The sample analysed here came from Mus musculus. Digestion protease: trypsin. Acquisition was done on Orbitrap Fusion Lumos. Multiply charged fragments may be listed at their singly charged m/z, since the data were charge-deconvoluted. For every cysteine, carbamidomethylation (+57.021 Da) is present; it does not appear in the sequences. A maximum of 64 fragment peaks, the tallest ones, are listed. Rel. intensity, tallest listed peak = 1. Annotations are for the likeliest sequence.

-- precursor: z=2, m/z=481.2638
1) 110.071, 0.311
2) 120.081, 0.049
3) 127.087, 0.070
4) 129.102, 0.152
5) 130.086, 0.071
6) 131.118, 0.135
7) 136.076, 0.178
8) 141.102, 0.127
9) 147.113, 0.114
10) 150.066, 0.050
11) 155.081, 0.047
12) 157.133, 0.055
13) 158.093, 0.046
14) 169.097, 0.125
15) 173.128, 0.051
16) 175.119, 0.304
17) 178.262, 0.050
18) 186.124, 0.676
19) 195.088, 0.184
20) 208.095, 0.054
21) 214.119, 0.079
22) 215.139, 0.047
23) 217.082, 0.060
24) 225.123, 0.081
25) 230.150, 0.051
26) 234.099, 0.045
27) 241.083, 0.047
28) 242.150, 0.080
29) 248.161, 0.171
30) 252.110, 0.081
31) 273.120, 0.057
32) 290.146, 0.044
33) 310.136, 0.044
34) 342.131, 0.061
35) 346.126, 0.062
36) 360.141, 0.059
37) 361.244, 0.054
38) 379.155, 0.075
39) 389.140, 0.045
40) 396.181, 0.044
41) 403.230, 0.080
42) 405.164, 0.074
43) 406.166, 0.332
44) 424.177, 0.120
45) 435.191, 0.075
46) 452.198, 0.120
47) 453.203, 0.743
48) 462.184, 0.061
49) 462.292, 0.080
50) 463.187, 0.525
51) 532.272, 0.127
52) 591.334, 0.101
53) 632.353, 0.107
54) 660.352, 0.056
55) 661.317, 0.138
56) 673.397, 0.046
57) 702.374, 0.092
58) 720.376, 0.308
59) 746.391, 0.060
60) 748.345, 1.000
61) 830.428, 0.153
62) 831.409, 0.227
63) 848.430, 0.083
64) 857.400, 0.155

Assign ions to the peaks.
y1 +K: 147.113
y2 +T: 248.161
y3 +L: 361.244
y4 +T: 462.292
y5 +E: 591.334
y6 +E: 720.376
y7 +Q: 848.430
b2 +LQ: 242.150
y1-18: 129.102
y1-17: 130.086
y2-18: 230.150
y7-18: 830.428
y7-17: 831.409
b2-17: 225.123

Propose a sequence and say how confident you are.
LQEETLTK
Confidence: very strong, 99%

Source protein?
KH domain-containing, RNA-binding, signal transduction-associated protein 3 (Khdrbs3, Q9R226), residues 87 to 94.